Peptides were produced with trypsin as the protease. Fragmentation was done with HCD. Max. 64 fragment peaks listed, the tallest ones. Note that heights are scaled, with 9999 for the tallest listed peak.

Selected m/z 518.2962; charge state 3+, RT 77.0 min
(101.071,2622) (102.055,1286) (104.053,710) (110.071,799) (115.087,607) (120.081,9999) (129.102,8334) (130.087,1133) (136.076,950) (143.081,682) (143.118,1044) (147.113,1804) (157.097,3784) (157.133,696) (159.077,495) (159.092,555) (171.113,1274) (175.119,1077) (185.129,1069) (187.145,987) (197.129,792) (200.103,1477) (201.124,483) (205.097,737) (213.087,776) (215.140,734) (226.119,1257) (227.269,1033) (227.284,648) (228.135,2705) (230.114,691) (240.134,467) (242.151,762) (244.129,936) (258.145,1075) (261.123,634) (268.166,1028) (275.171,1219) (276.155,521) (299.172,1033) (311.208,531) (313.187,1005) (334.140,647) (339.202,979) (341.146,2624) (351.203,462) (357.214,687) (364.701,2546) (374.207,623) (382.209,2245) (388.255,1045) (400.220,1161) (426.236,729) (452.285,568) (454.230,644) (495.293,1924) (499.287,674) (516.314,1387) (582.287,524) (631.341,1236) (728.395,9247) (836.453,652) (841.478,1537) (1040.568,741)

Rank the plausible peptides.
(+43.01)-LAATIAQLPDQIGAK
P(correct): 0.90

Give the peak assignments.
- 728.395: y7
- 129.102: a1
- 157.097: b1
- 228.135: b2
- 341.146: internal PDQ
- 101.071: imm(Q)
- 364.701: y7²⁺
- 382.209: b4-H2O
- 495.293: b5-H2O
- 147.113: y1
- 841.478: y8
- 200.103: internal AQ
- 516.314: y5
- 171.113: internal IG
- 226.119: internal AAT-H2O
- 631.341: y6
- 275.171: y3
- 400.220: b4
- 130.087: y1-NH3
- 258.145: y3-NH3
- 185.129: internal IA
- 388.255: y4
- 143.118: internal IG-CO
- 299.172: b3
- 313.187: internal IAQ
- 187.145: internal TI-CO
- 339.202: internal QLP
- 244.129: internal AAT
- 197.129: internal TI-H2O
- 213.087: internal PD
- 242.151: internal QL
- 1040.568: y10
- 215.140: internal TI
- 157.133: internal IA-CO
- 357.214: internal AATI
- 143.081: internal AA
- 499.287: y5-NH3
- 454.230: internal QLPD
- 115.087: internal AA-CO
- 582.287: internal PDQIGA
- 201.124: y2-NH3

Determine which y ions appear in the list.
y1, y3, y4, y5, y6, y7, y8 and y10.